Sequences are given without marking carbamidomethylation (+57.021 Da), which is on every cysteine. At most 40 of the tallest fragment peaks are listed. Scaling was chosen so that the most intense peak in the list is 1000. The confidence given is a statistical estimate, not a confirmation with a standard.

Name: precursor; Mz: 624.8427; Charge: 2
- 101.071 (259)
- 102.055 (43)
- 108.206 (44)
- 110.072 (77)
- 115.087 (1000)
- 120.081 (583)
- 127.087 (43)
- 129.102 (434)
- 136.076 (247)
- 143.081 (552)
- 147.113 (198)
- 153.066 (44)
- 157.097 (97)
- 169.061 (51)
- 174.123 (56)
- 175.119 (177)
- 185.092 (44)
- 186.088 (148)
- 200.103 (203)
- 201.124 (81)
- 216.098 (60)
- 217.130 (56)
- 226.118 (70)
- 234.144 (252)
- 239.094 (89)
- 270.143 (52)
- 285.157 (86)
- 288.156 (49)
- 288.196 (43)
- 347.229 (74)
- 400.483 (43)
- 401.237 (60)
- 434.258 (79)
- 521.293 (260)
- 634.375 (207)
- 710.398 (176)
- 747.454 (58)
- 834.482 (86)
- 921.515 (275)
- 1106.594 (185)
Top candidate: [Carbamyl]-VGQSSLLSSLSK
Assignment confidence: 99%
Alternative assignments: none found
Modifications: carbamylation on the N-terminus
Calculated monoisotopic mass: 1247.6721 Da
Error: -1.0 ppm
Matched intensity: 69%
Backbone bonds with an ion: 11 of 11
Source protein: Gasdermin-A (GSDMA, Q96QA5)
Species: Homo sapiens
Neutral mass: 1247.671 Da
Order not fixed by the main ion series: none
Marked peaks:
101.071  Imm-Q
115.087  a(1)+
129.102  y(1)-H2O+
143.081  b(1)+
147.113  y(1)+
186.088  int. GQ
200.103  b(2)+
201.124  int. SL
216.098  int. QS
234.144  y(2)+
270.143  int. SSL-H2O
288.156  int. SSL
347.229  y(3)+
401.237  int. SSLL
434.258  y(4)+
521.293  y(5)+
634.375  y(6)+
747.454  y(7)+
834.482  y(8)+
921.515  y(9)+
1106.594  y(11)+

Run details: Sample: Homo sapiens. The sample: material: lung tissue; clinical group: lung squamous cell carcinoma tumor; method: label-free LC-MS/MS, Q Exactive, basic reversed-phase fractionation; fraction: bRPLC fraction 02. The proteins were cleaved with trypsin. Peptide fragmentation: HCD.